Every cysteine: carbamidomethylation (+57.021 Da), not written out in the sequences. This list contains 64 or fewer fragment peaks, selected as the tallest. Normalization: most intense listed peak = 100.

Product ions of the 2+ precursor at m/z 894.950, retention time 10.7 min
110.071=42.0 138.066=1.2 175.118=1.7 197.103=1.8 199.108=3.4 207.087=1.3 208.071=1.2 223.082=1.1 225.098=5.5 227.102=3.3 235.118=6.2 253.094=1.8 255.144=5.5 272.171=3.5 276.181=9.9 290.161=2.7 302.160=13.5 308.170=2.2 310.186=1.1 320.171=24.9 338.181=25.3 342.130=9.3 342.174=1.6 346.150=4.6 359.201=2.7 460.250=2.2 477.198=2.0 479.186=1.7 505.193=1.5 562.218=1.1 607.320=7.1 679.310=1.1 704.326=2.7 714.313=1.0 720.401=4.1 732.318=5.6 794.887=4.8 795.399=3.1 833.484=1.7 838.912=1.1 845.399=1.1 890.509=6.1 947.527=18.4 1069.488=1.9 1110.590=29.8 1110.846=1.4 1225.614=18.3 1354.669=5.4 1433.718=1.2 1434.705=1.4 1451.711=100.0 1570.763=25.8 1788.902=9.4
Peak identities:
  110.07 immonium H
  175.12 y1
  197.10 internal-SH-CO
  199.11 internal-PE-CO
  207.09 internal-SH-H2O
  225.10 internal-SH
  227.10 internal-PE
  235.12 internal-HP
  255.14 y2-NH3
  272.17 y2
  310.19 a3
  320.17 b3-H2O
  338.18 b3
  342.13 internal-PED
  342.17 y3-NH3
  359.20 y3
  460.25 y4
  479.19 internal-HPED
  505.19 internal-PEDY
  607.32 y5
  679.31 b6
  720.40 y6
  794.89 y14++
  833.48 y7
  890.51 y8
  947.53 y9
  1069.49 b10
  1110.59 y10
  1225.61 y11
  1354.67 y12
  1451.71 y13
  1570.76 y14-H2O
Peptide call: LSHPEDYGGLIFTSPR, probability 99%
Mods: none
Formula: C81H121N21O25
Share of listed intensity explained: 84%
Measured neutral mass: 1787.885 Da

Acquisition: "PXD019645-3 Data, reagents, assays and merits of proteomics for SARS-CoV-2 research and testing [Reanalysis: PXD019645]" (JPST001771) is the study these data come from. Sample conditions: material: cells. The protease used was trypsin. The data come from Orbitrap Fusion Lumos.